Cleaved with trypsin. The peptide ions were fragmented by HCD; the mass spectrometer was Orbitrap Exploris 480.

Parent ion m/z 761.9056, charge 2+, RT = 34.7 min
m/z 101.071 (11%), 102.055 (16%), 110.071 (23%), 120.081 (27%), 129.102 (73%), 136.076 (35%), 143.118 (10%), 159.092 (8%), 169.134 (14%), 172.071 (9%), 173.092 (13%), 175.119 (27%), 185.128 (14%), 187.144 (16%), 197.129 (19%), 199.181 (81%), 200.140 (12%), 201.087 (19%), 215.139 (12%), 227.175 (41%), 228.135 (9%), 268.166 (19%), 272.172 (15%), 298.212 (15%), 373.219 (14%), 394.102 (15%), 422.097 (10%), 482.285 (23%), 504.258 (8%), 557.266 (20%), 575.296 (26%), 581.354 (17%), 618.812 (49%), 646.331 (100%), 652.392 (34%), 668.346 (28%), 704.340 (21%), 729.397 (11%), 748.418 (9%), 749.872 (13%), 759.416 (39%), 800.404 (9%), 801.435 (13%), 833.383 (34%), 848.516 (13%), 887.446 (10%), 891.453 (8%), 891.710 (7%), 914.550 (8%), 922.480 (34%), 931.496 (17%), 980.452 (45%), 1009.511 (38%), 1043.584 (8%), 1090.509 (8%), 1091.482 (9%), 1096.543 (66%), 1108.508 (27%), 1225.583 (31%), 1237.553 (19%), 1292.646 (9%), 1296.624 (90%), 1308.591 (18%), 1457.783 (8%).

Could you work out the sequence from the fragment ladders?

The neutral mass of the precursor (m/z 761.9056, 2+) is 1521.797 Da.

Start at 19.018 (water plus a proton) and follow the y series from the C-terminus:
y1 175.119: +156.101 = R
y(n) 646.331: +471.212 = a gap, not read here
y(n) 759.416: +113.085 = L/I
y(n) 922.480: +163.064 = Y
y(n) 1009.511: +87.031 = S
y(n) 1096.543: +87.032 = S
y(n) 1225.583: +129.040 = E
y(n) 1296.624: +71.041 = A
End of the y ladder to MH+: 226.18 = tentatively L/I + L/I

Here is the b series, read from the N-terminus and starting from a proton (1.007):
b2 227.175: +226.168 = tentatively L/I + L/I
b3 298.212: +71.037 = A

The steps fix [226.168]AESSYL[471.212]R, where a mass stands for residues that they leave open. Any L could be I.

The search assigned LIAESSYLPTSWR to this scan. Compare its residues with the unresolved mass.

Gap 226.168 -> LI (226.168)
Gap 471.212 -> PTSW (471.212)
Peptide mass: 1521.783 Da (calculated).

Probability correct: 0.90
Assigned peaks: E immonium at 102.055; Y immonium at 136.076; W immonium at 159.092; int AE-CO at 173.092; y1+ at 175.119; int IA at 185.128; a2+ at 199.181; int AE at 201.087; b2+ at 227.175; b3+ at 298.212; y5+ at 646.331; y6+ at 759.416; y7+ at 922.480; y8+ at 1009.511; y9+ at 1096.543; y10+ at 1225.583; y11+ at 1296.624
Likely interfering peptide: LTAEQFEEAMTPR, 2+, precursor 761.86. Ions: b2+ at 215.139; y2+ at 272.172; y3+ at 373.219; y4+ at 504.258; y5+ at 575.296; y6+ at 704.340; y7+ at 833.383; y8+ at 980.452; y9+ at 1108.508; y10+ at 1237.553; y11+ at 1308.591